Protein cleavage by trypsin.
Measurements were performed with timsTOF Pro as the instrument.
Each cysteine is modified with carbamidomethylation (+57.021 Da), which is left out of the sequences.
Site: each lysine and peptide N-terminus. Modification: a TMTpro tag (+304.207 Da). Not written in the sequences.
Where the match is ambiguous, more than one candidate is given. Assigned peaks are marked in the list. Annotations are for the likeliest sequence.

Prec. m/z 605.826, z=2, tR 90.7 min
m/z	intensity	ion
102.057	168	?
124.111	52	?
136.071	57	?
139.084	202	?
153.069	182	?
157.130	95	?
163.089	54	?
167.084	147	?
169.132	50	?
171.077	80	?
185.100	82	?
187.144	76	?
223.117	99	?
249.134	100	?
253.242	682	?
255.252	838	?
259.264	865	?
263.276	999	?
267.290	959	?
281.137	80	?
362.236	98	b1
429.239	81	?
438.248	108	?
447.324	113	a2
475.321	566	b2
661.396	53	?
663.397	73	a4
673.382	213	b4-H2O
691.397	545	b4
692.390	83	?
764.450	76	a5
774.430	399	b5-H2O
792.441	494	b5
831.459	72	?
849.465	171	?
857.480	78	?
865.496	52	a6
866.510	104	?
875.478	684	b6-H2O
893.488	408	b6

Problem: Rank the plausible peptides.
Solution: GLESTTLAD - 98%

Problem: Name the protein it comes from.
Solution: Cysteine and glycine-rich protein 1 (Csrp1, G3H3I9), residues 152 to 160.